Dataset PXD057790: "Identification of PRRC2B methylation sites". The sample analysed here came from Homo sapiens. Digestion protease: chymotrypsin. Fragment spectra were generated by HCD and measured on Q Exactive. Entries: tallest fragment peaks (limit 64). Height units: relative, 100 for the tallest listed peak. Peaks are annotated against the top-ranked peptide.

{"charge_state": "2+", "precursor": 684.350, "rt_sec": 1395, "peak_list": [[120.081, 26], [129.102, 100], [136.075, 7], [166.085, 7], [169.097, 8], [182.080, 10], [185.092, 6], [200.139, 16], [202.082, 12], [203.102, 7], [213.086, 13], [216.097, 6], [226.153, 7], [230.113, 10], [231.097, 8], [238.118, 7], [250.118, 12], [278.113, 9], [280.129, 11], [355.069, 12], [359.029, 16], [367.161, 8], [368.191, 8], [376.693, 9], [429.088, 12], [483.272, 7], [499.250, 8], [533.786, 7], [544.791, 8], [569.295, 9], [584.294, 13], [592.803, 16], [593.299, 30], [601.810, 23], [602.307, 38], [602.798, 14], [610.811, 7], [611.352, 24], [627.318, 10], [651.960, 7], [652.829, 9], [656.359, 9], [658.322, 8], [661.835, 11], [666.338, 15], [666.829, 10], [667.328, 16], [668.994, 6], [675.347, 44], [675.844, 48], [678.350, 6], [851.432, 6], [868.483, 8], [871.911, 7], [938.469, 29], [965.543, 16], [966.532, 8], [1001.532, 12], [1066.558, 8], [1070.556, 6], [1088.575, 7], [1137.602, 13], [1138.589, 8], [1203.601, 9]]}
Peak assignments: 166.085 -> y1 | 280.129 -> y2 | 367.161 -> y3 | 851.432 -> y7 | 938.469 -> y8 | 1066.558 -> y9 | 533.786 -> y9 2+ | 1137.602 -> y10 | 569.295 -> y10 2+ | 231.097 -> b2 | 1001.532 -> b9 | 1088.575 -> b10 | 544.791 -> b10 2+ | 601.810 -> b11 2+ | 610.811 -> y11-H2O 2+ | 213.086 -> b2-H2O | 499.250 -> b5-H2O | 1070.556 -> b10-H2O | 592.803 -> b11-H2O 2+ | 593.299 -> b11-NH3 2+ | 203.102 -> a2 | 675.347 -> prec-H2O 2+ | 675.844 -> prec-NH3 2+ | 200.139 -> internal AK | 202.082 -> internal SN | 216.097 -> internal QS | 230.113 -> internal TQ | 120.081 -> imm(F)
First choice: ETAKSRVTQSNF
Confidence: 0.99
Mods: none; Elemental formula: C57H94N18O21; Share of listed intensity explained: 46%; Cleavages seen: 7 of 11; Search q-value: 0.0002; Taxon: Homo sapiens; Stretches of unproven order: E1-T2, R6-Q9